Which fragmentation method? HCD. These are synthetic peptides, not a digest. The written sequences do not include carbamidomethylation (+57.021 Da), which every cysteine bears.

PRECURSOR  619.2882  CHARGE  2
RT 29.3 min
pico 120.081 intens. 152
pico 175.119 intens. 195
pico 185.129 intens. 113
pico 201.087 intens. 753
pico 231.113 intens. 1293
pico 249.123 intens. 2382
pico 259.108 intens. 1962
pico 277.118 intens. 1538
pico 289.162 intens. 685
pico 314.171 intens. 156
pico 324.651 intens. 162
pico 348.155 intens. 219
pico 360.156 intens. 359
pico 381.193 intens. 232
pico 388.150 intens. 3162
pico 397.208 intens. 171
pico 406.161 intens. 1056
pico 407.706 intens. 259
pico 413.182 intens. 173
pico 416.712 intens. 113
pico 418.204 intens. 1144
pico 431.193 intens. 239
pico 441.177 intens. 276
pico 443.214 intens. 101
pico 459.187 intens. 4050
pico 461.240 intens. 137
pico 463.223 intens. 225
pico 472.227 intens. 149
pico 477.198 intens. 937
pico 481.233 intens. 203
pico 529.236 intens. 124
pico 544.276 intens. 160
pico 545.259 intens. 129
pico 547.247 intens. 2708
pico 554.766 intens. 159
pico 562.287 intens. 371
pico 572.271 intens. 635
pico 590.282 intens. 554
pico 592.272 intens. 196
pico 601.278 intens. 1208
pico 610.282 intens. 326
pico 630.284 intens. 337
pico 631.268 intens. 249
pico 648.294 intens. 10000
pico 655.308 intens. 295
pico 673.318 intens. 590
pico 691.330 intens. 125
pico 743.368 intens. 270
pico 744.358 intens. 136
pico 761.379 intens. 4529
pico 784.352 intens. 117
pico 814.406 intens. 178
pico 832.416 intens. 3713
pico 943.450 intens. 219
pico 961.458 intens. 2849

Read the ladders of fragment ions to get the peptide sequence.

Precursor at m/z 619.2882 and 2+, hence neutral mass 1236.562 Da.

In the y series, reading runs from the C-terminus and begins at water plus a proton (19.018):
y1 175.119: +156.101 = R
y2 289.162: +114.043 = N
y3 418.204: +129.042 = E
y4 547.247: +129.043 = E
y5 648.294: +101.047 = T
y6 761.379: +113.085 = L/I
y7 832.416: +71.037 = A
y8 961.458: +129.042 = E
The last y ion falls 276.11 short of MH+, which corresponds to a gap that fits E + F (order open)

b series, read from the N-terminus, starting from a proton (1.007):
b2 277.118: +276.111 = a gap that fits E + F (order open)
b3 406.161: +129.043 = E
b4 477.198: +71.037 = A
b5 590.282: +113.084 = L/I
b6 691.330: +101.048 = T

These steps get as far as [276.111 Da]EALTEENR, leaving the gaps open. Mass does not tell L from I, so L stands for either.

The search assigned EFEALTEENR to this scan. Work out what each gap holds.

- EF: calculated 276.111, observed 276.111
Whole peptide: calculated 1236.562 Da, measured 1236.562.

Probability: 99%
Identified fragments:
- 120.081: immonium F
- 175.119: y_1
- 185.129: internal-AL
- 201.087: internal-EA
- 249.123: a_2
- 259.108: b_2-H2O
- 277.118: b_2
- 289.162: y_2
- 314.171: internal-EAL
- 324.651: y_5 2+
- 348.155: internal-FEA
- 381.193: y_6 2+
- 388.150: b_3-H2O
- 406.161: b_3
- 407.706: y_7-H2O 2+
- 416.712: y_7 2+
- 418.204: y_3
- 459.187: b_4-H2O
- 461.240: internal-FEAL
- 472.227: y_8-H2O 2+
- 477.198: b_4
- 481.233: y_8 2+
- 529.236: y_4-H2O
- 547.247: y_4
- 554.766: y_9 2+
- 562.287: a_5
- 572.271: b_5-H2O
- 590.282: b_5
- 610.282: prec-H2O 2+
- 630.284: y_5-H2O
- 631.268: y_5-NH3
- 648.294: y_5
- 673.318: b_6-H2O
- 691.330: b_6
- 743.368: y_6-H2O
- 744.358: y_6-NH3
- 761.379: y_6
- 814.406: y_7-H2O
- 832.416: y_7
- 943.450: y_8-H2O
- 961.458: y_8